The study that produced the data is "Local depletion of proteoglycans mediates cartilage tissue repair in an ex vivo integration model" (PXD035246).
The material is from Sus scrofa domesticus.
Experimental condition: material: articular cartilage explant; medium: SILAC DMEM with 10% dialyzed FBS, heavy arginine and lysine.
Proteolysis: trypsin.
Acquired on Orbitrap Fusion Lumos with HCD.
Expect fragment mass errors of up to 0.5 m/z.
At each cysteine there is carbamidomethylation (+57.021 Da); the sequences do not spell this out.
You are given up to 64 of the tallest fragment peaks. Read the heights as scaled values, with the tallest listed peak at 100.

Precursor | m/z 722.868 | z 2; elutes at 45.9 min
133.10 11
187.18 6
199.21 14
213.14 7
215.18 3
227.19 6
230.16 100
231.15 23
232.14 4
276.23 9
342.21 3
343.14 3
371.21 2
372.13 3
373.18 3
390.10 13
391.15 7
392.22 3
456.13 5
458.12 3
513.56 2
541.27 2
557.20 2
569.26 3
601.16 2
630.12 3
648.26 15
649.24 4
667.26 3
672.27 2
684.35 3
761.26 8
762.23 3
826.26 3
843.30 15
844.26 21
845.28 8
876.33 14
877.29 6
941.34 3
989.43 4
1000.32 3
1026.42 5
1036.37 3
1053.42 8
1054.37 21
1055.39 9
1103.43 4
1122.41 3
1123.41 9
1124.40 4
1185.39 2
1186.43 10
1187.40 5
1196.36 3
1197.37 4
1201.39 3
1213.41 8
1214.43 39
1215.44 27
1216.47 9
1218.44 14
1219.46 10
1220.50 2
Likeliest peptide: IIDNLDIGAEDTR
Match probability: 99%
Next best: n/a
Modified residues: none | Formula: C60H101N17O24 | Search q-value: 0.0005 | Neutral mass: 1443.721 Da | Order not shown by the fragments: G8-E10, T12-R13
Fragment matches: a2 (199.21), b2 (227.19), y2 (276.23), b3 (342.21), y3-H2O (373.18), b4 (456.13), a5 (541.27), b5 (569.26), y6-H2O (630.12), y6 (648.26), y6 iso1 (649.24), b6-NH3 (667.26), b6 (684.35), y7 (761.26), y7 iso1 (762.23), y8 (876.33), y8 iso1 (877.29), y9 (989.43), b10-H2O (1036.37), b10 (1054.37), b10 iso1 (1055.39), y10 (1103.43), y11-NH3 (1201.39), y11 (1218.44), y11 iso1 (1219.46)